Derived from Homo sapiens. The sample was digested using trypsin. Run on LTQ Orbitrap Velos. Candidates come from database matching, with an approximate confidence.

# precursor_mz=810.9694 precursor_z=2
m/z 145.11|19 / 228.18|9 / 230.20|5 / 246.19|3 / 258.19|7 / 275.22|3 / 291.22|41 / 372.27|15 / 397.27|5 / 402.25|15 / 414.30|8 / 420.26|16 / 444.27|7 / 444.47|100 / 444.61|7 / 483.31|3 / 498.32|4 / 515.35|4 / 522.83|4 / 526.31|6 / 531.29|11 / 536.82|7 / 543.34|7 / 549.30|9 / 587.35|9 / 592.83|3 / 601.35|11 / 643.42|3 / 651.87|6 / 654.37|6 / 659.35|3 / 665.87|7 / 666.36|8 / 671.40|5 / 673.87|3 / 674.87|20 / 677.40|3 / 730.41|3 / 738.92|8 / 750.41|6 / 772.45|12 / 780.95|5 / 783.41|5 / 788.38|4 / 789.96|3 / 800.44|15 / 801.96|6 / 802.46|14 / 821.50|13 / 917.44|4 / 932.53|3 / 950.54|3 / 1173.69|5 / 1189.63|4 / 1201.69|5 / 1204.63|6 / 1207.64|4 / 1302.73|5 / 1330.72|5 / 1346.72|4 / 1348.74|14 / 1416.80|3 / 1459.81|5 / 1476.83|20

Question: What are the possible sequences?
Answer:
  [+144.1021]-LREQEK[+144.1021]EEK[+144.1021]: 99%

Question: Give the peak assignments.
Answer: 145.11 = intact tag | 230.20 = a(1) | 258.19 = b(1) | 291.22 = y(1) | 397.27 = b(2)-17 | 402.25 = y(2)-18 | 414.30 = b(2) | 420.26 = y(2) | 515.35 = a(3) | 526.31 = b(3)-17 | 531.29 = y(3)-18 | 536.82 = b(6)(2+) | 543.34 = b(3) | 549.30 = y(3) | 592.83 = b(7)-17(2+) | 601.35 = b(7)(2+) | 654.37 = b(4)-17 | 659.35 = internal EQEK[+144.1021] | 665.87 = b(8)(2+) | 666.36 = b(8)(2+)+i | 671.40 = b(4) | 673.87 = y(8)-17(2+) | 772.45 = a(5) | 783.41 = b(5)-17 | 800.44 = b(5) | 801.96 = precursor-18(2+) | 802.46 = precursor-17(2+) | 821.50 = y(4) | 932.53 = y(5)-18 | 950.54 = y(5) | 1173.69 = a(7) | 1189.63 = y(7)-18 | 1201.69 = b(7) | 1207.64 = y(7) | 1302.73 = a(8) | 1330.72 = b(8) | 1346.72 = y(8)-17

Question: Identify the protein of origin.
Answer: Hepatoma-derived growth factor-related protein 2 (HDGFL2, Q7Z4V5), residues 342 to 350.